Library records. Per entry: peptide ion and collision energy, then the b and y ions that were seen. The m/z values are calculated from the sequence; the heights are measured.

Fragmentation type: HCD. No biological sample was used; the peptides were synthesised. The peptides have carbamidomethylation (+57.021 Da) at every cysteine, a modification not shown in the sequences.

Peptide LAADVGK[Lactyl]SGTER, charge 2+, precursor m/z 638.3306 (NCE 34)
moz: 175.1190; intensity: 9; ion: y1
moz: 185.1284; intensity: 40; ion: b2
moz: 256.1656; intensity: 7; ion: b3
moz: 304.1616; intensity: 2; ion: y2
moz: 371.1925; intensity: 18; ion: b4
moz: 375.1931; intensity: 2; ion: y6^2
moz: 403.7038; intensity: 1; ion: y7^2
moz: 405.2092; intensity: 2; ion: y3
moz: 453.2380; intensity: 4; ion: y8^2
moz: 462.2307; intensity: 9; ion: y4
moz: 470.2609; intensity: 2; ion: b5
moz: 527.2824; intensity: 1; ion: b6
moz: 546.2700; intensity: 1; ion: y10^2
moz: 549.2627; intensity: 29; ion: y5
moz: 749.3788; intensity: 15; ion: y6
moz: 806.4003; intensity: 100; ion: y7
moz: 905.4687; intensity: 36; ion: y8
moz: 1020.4956; intensity: 34; ion: y9
moz: 1091.5327; intensity: 42; ion: y10
moz: 1162.5698; intensity: 14; ion: y11

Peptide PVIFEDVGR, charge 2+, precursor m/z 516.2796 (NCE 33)
moz: 175.1190; intensity: 6; ion: y1
moz: 197.1284; intensity: 59; ion: b2
moz: 232.1404; intensity: 3; ion: y2
moz: 310.2125; intensity: 9; ion: b3
moz: 331.2088; intensity: 29; ion: y3
moz: 361.6770; intensity: 1; ion: y6^2
moz: 418.2191; intensity: 1; ion: y7^2
moz: 446.2358; intensity: 11; ion: y4
moz: 457.2809; intensity: 1; ion: b4
moz: 575.2784; intensity: 16; ion: y5
moz: 586.3235; intensity: 1; ion: b5
moz: 701.3505; intensity: 1; ion: b6
moz: 722.3468; intensity: 63; ion: y6
moz: 835.4308; intensity: 100; ion: y7
moz: 934.4993; intensity: 24; ion: y8

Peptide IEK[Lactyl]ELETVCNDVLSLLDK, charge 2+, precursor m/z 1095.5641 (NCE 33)
moz: 147.1128; intensity: 18; ion: y1
moz: 243.1339; intensity: 26; ion: b2
moz: 262.1397; intensity: 30; ion: y2
moz: 375.2238; intensity: 30; ion: y3
moz: 443.2500; intensity: 100; ion: b3
moz: 488.3079; intensity: 23; ion: y4
moz: 572.2926; intensity: 60; ion: b4
moz: 575.3399; intensity: 57; ion: y5
moz: 685.3767; intensity: 11; ion: b5
moz: 688.4240; intensity: 37; ion: y6
moz: 787.4924; intensity: 17; ion: y7
moz: 814.4193; intensity: 7; ion: b6
moz: 902.5193; intensity: 9; ion: y8
moz: 915.4670; intensity: 6; ion: b7
moz: 1014.5353; intensity: 3; ion: b8
moz: 1016.5623; intensity: 16; ion: y9

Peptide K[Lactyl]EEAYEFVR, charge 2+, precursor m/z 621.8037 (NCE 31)
moz: 175.1190; intensity: 91; ion: y1
moz: 274.1874; intensity: 8; ion: y2
moz: 330.1660; intensity: 100; ion: b2
moz: 347.1581; intensity: 5; ion: b5^2
moz: 421.2558; intensity: 16; ion: y3
moz: 457.2243; intensity: 20; ion: y7^2
moz: 459.2086; intensity: 20; ion: b3
moz: 550.2984; intensity: 31; ion: y4
moz: 713.3617; intensity: 19; ion: y5
moz: 784.3988; intensity: 29; ion: y6
moz: 913.4414; intensity: 69; ion: y7
moz: 1042.4840; intensity: 36; ion: y8

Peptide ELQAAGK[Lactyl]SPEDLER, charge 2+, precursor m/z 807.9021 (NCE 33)
moz: 175.1190; intensity: 17; ion: y1
moz: 243.1339; intensity: 6; ion: b2
moz: 304.1616; intensity: 4; ion: y2
moz: 371.1925; intensity: 18; ion: b3
moz: 417.2456; intensity: 21; ion: y3
moz: 442.2296; intensity: 12; ion: b4
moz: 513.2667; intensity: 4; ion: b5
moz: 532.2725; intensity: 8; ion: y4
moz: 570.2882; intensity: 1; ion: b6
moz: 661.3151; intensity: 2; ion: y5
moz: 758.3679; intensity: 46; ion: y6
moz: 770.4043; intensity: 2; ion: b7
moz: 845.4000; intensity: 69; ion: y7
moz: 1045.5160; intensity: 20; ion: y8
moz: 1102.5375; intensity: 100; ion: y9
moz: 1173.5746; intensity: 66; ion: y10
moz: 1244.6117; intensity: 50; ion: y11
moz: 1372.6703; intensity: 6; ion: y12

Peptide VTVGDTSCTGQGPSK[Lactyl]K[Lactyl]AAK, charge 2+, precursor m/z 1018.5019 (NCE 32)
moz: 147.1128; intensity: 15; ion: y1
moz: 201.1234; intensity: 24; ion: b2
moz: 218.1499; intensity: 22; ion: y2
moz: 289.1870; intensity: 43; ion: y3
moz: 357.2133; intensity: 9; ion: b4
moz: 472.2402; intensity: 24; ion: b5
moz: 489.3031; intensity: 16; ion: y4
moz: 608.8303; intensity: 22; ion: y11^2
moz: 873.5040; intensity: 35; ion: y7
moz: 930.5255; intensity: 100; ion: y8
moz: 978.4197; intensity: 11; ion: b10
moz: 1058.5841; intensity: 8; ion: y9
moz: 1115.6055; intensity: 37; ion: y10
moz: 1216.6532; intensity: 47; ion: y11
moz: 1736.8120; intensity: 2; ion: y16
moz: 1818.8538; intensity: 2; ion: b17

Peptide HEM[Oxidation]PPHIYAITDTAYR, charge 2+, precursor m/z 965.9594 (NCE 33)
moz: 175.1190; intensity: 17; ion: y1
moz: 267.1088; intensity: 40; ion: b2
moz: 338.1823; intensity: 3; ion: y2
moz: 409.2194; intensity: 3; ion: y3
moz: 414.1442; intensity: 22; ion: b3
moz: 510.2671; intensity: 55; ion: y4
moz: 511.1969; intensity: 1; ion: b4
moz: 546.7502; intensity: 3; ion: b9^2
moz: 625.2940; intensity: 6; ion: y5
moz: 662.3383; intensity: 17; ion: y11^2
moz: 710.8646; intensity: 14; ion: y12^2
moz: 726.3417; intensity: 15; ion: y6
moz: 745.3086; intensity: 5; ion: b6
moz: 759.3910; intensity: 94; ion: y13^2
moz: 832.9087; intensity: 20; ion: y14^2
moz: 839.4258; intensity: 11; ion: y7
moz: 858.3927; intensity: 5; ion: b7
moz: 897.4300; intensity: 2; ion: y15^2
moz: 910.4629; intensity: 23; ion: y8
moz: 1021.4560; intensity: 2; ion: b8
moz: 1073.5262; intensity: 83; ion: y9
moz: 1092.4932; intensity: 1; ion: b9
moz: 1186.6102; intensity: 40; ion: y10
moz: 1205.5771; intensity: 1; ion: b10
moz: 1306.6249; intensity: 1; ion: b11
moz: 1323.6692; intensity: 23; ion: y11
moz: 1420.7219; intensity: 49; ion: y12
moz: 1517.7747; intensity: 100; ion: y13
moz: 1664.8101; intensity: 4; ion: y14

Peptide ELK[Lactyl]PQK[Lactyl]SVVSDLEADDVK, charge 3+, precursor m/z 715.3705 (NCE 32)
moz: 147.1128; intensity: 100; ion: y1
moz: 246.1812; intensity: 34; ion: y2
moz: 361.2082; intensity: 31; ion: y3
moz: 395.2031; intensity: 1; ion: y7^2
moz: 434.7424; intensity: 8; ion: b6^2
moz: 443.2500; intensity: 74; ion: b3
moz: 476.2351; intensity: 49; ion: y4
moz: 540.3028; intensity: 11; ion: b4
moz: 547.2722; intensity: 34; ion: y5
moz: 577.3268; intensity: 13; ion: b9^2
moz: 668.3614; intensity: 9; ion: b5
moz: 676.3148; intensity: 20; ion: y6
moz: 789.3989; intensity: 33; ion: y7
moz: 799.4196; intensity: 2; ion: b13^2
moz: 851.4307; intensity: 9; ion: y15^2
moz: 868.4775; intensity: 33; ion: b6
moz: 892.4517; intensity: 16; ion: b15^2
moz: 904.4258; intensity: 27; ion: y8
moz: 955.5095; intensity: 4; ion: b7
moz: 991.4578; intensity: 87; ion: y9
moz: 1054.5779; intensity: 3; ion: b8
moz: 1090.5262; intensity: 100; ion: y10
moz: 1189.5947; intensity: 10; ion: y11
moz: 1276.6267; intensity: 8; ion: y12

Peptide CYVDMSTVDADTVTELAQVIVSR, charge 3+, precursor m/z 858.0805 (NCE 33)
moz: 175.1190; intensity: 37; ion: y1
moz: 262.1510; intensity: 30; ion: y2
moz: 324.1013; intensity: 33; ion: b2
moz: 361.2194; intensity: 38; ion: y3
moz: 423.1697; intensity: 24; ion: b3
moz: 474.3035; intensity: 39; ion: y4
moz: 538.1966; intensity: 24; ion: b4
moz: 573.3719; intensity: 31; ion: y5
moz: 669.2371; intensity: 20; ion: b5
moz: 701.4304; intensity: 55; ion: y6
moz: 756.2691; intensity: 7; ion: b6
moz: 772.4676; intensity: 91; ion: y7
moz: 857.3168; intensity: 6; ion: b7
moz: 885.5516; intensity: 58; ion: y8
moz: 956.3852; intensity: 6; ion: b8
moz: 1014.5942; intensity: 35; ion: y9
moz: 1071.4121; intensity: 15; ion: b9
moz: 1115.6418; intensity: 100; ion: y10
moz: 1142.4492; intensity: 5; ion: b10
moz: 1214.7103; intensity: 18; ion: y11
moz: 1257.4762; intensity: 7; ion: b11
moz: 1315.7579; intensity: 7; ion: y12
moz: 1430.7849; intensity: 9; ion: y13

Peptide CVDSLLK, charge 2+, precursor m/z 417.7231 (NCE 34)
moz: 147.1128; intensity: 100; ion: y1
moz: 260.1064; intensity: 6; ion: b2
moz: 260.1969; intensity: 9; ion: y2
moz: 288.1736; intensity: 1; ion: y5^2
moz: 373.2809; intensity: 2; ion: y3
moz: 375.1333; intensity: 1; ion: b3
moz: 460.3130; intensity: 4; ion: y4
moz: 462.1653; intensity: 1; ion: b4
moz: 575.3399; intensity: 11; ion: y5
moz: 674.4083; intensity: 2; ion: y6

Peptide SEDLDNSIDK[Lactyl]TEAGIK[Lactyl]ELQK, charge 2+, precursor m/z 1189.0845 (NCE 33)
moz: 147.1128; intensity: 8; ion: y1
moz: 217.0819; intensity: 26; ion: b2
moz: 275.1714; intensity: 15; ion: y2
moz: 332.1089; intensity: 67; ion: b3
moz: 388.2554; intensity: 31; ion: y3
moz: 445.1929; intensity: 10; ion: b4
moz: 517.2980; intensity: 36; ion: y4
moz: 560.2198; intensity: 13; ion: b5
moz: 717.4141; intensity: 63; ion: y5
moz: 761.2948; intensity: 8; ion: b7
moz: 830.4982; intensity: 11; ion: y6
moz: 887.5197; intensity: 44; ion: y7
moz: 958.5568; intensity: 40; ion: y8
moz: 1087.5994; intensity: 37; ion: y9
moz: 1188.6471; intensity: 100; ion: y10
moz: 1388.7632; intensity: 26; ion: y11
moz: 1503.7900; intensity: 47; ion: y12
moz: 1616.8741; intensity: 10; ion: y13